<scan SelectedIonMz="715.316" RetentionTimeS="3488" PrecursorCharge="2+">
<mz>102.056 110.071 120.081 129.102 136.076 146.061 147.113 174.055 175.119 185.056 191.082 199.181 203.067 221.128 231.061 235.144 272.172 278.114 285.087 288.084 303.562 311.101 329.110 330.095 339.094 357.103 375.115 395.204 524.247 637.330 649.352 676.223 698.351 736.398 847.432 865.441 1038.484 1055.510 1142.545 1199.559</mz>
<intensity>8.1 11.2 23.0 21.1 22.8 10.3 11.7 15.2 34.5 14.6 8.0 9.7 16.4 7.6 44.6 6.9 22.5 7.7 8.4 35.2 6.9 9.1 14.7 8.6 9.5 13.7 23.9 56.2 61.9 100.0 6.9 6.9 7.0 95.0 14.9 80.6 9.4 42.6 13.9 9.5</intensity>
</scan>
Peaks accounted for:
y5	637.330
y6	736.398
y7	865.441
y4	524.247
y3	395.204
b2	231.061
y8	1055.510
b3	288.084
y1	175.119
b4	375.115
immonium Y	136.076
a2	203.067
y7-H2O	847.432
y9	1142.545
b4-H2O	357.103
y10	1199.559
y8-NH3	1038.484
immonium E	102.056
int. SW[Trp->Kynurenin]	278.114
b6-H2O	676.223
Interpretation: DDGSW[Trp->Kynurenin]EVIEGYR
Match probability: 0.90
Modified residues: oxidation to kynurenine on W5
Elemental formula: C61H88N16O24
Calculated monoisotopic mass: 1428.6157 Da
Bond coverage: 9 of 11
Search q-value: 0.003
Protein's organism: Bos taurus
Precursor neutral mass: 1428.617 Da
Order not shown by the fragments: G10-Y11

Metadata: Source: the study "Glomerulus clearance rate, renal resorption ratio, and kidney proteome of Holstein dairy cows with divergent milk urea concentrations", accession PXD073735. Derived from Bos taurus. Peptides were produced with trypsin as the protease. Run on Q Exactive HF.